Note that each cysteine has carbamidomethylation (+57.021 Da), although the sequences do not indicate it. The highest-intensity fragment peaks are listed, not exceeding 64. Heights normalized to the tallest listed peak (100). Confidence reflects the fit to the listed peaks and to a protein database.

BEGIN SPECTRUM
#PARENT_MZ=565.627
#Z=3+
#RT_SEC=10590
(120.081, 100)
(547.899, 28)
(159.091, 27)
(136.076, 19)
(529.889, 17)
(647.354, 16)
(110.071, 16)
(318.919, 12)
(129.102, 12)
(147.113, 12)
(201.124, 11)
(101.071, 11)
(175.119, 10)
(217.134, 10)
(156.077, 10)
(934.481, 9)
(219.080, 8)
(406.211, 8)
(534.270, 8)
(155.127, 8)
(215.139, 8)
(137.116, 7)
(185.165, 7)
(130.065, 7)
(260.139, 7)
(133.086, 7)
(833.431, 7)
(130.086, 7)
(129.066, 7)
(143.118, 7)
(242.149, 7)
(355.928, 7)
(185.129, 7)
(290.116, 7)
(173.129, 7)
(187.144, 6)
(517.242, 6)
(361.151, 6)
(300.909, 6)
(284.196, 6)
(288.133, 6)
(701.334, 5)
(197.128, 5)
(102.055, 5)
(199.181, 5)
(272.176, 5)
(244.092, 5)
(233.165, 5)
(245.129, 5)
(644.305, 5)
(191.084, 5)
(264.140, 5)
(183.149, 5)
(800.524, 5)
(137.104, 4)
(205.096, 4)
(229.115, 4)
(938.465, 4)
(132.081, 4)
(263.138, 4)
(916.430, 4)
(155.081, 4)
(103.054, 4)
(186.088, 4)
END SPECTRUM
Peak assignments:
147.113: y1
406.211: y3
534.270: y4
647.354: y5
833.431: y6
934.481: y7
219.080: b2
290.116: b3
361.151: b4
129.102: y1-18
130.086: y1-17
517.242: y4-17
155.081: b2-64
644.305: b7-18
191.084: a2
101.071: imm Q
159.091: imm W
Sequence: M(ox)AAASTLVTWLQCVK
Confidence: near certain
Chemical formula: C74H123N19O22S2 | Matched intensity: 26% | From protein: Dynein axonemal assembly factor 5 (DNAAF5, Q86Y56) | Residues: 761-775 | Protein's organism: Homo sapiens

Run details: The analysed material came from Homo sapiens. Sample conditions: material: breast tumour tissue (FFPE) spiked with super-SILAC mix. Digestion protease: trypsin. Ion dissociation was performed by HCD.